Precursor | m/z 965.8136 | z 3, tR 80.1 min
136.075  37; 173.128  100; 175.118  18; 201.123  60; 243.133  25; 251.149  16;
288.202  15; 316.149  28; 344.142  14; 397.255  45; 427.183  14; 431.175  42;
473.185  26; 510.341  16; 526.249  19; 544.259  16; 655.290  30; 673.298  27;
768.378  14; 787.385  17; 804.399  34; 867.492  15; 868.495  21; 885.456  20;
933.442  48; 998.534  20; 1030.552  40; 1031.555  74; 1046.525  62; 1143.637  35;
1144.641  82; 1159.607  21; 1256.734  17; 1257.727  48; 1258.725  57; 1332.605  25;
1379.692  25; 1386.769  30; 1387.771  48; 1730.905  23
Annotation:
175.12	y(1)
288.20	y(2)
804.40	y(6)
933.44	y(7)
1046.53	y(8)
1159.61	y(9)
1379.69	y(11)
243.13	b(2)
1332.61	b(12)
136.08	imm. Y
Interpretation: LESGVQFQNEAEIAGYILEC[+57.0215]ENLLR
Confidence in the match: probable, 90%
Chemical formula: C126H199N33O43S | Mass error: +2.4 ppm | Measured neutral mass: 2894.419 Da | Residues whose order the peaks leave open: L1-E2, S3-E12, I13-A14, G15-Y16, C20-L23
Probably mixed in: TVDDLEIIYDELLHIK [z=2] - b(2) 201.12, b(3) 316.15, y(3) 397.26, b(4) 431.18, y(4) 510.34, b(5) 544.26, b(6) 673.30, y(7) 867.49, y(8) 1030.55, y(9) 1143.64, y(10) 1256.73

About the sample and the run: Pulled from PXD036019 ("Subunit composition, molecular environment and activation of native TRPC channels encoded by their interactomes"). The study's record names Mus musculus and Rattus norvegicus. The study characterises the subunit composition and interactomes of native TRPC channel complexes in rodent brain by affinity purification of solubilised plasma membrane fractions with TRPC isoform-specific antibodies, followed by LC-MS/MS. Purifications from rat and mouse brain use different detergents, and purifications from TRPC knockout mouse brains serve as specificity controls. Conditions of this sample: material: brain plasma membrane-enriched fraction; genotype: TRPC1 knockout; treatment: affinity purification with anti-TRPC1 antibodies (1A+1B); extract: solubilised in ComplexioLyte CL-91. Peptides were generated by digestion with trypsin.